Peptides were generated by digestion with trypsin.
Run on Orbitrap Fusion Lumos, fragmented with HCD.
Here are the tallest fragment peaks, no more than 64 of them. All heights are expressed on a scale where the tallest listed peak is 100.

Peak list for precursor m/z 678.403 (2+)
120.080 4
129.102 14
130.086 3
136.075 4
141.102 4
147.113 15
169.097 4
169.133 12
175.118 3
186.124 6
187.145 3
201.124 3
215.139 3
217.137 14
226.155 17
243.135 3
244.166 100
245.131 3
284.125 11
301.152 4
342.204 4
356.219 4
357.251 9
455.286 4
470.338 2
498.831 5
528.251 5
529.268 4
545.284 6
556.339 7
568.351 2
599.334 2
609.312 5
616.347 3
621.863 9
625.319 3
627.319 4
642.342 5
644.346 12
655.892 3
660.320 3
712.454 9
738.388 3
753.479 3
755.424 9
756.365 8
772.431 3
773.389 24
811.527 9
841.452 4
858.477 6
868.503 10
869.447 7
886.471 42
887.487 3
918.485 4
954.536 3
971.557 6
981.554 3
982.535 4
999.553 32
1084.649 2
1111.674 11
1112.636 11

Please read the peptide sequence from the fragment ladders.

The 2+ precursor ion, m/z 678.403, has neutral mass 1354.791 Da.

In the y series, reading runs from the C-terminus and begins at water plus a proton (19.018):
y1 147.113: +128.095 = K
y2 244.166: +97.053 = P
y3 357.251: +113.085 = L/I
y4 470.338: +113.087 = L/I
y6 712.454: +242.116 = a gap that could be E + L/I, or N + Q
y7 811.527: +99.073 = V
y 1111.674: +300.147 = unidentified residues
MH+ exceeds the last y ion by 244.12, corresponding to a gap that could be F + P, or L/I + M

b ions in order from the N-terminus, measured from a proton (1.007):
b2 245.131: +244.124 = a gap that could be F + P, or L/I + M
b 545.284: +300.153 = unidentified residues
b 644.346: +99.062 = V
b 773.389: +129.043 = E
b 886.471: +113.082 = L/I
b 999.553: +113.082 = L/I
b 1112.636: +113.083 = L/I
From the end of the b ladder to the whole peptide (MH+, less water): 225.15 = a gap that could be K + P

What the steps support is [244.124][300.153]VELLLPK; they leave the rest open. L = Leu or Ile.

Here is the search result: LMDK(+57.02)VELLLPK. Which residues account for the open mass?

The gap of 244.124 is LM, calculated 244.125.
The gap of 300.153 is DK(+57.02), calculated 300.143.
Peptide mass: 1354.789 Da (calculated).

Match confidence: 90%
Annotated peaks: 129.102 -> y_1-H2O, 130.086 -> y_1-NH3, 147.113 -> y_1, 215.139 -> internal-EL-CO, 217.137 -> a_2, 226.155 -> y_2-H2O, 243.135 -> internal-EL, 244.166 -> y_2, 245.131 -> b_2, 301.152 -> internal-DK(+57.02), 342.204 -> internal-VEL, 356.219 -> internal-ELL, 357.251 -> y_3, 455.286 -> internal-VELL, 470.338 -> y_4, 498.831 -> y_8(2+), 528.251 -> b_4-NH3, 545.284 -> b_4, 556.339 -> y_9(2+), 616.347 -> a_5, 621.863 -> y_10(2+), 627.319 -> b_5-NH3, 644.346 -> b_5, 712.454 -> y_6, 756.365 -> b_6-NH3, 773.389 -> b_6, 811.527 -> y_7, 858.477 -> a_7, 869.447 -> b_7-NH3, 886.471 -> b_7, 971.557 -> a_8, 981.554 -> b_8-H2O, 982.535 -> b_8-NH3, 999.553 -> b_8, 1084.649 -> a_9, 1111.674 -> y_9, 1112.636 -> b_9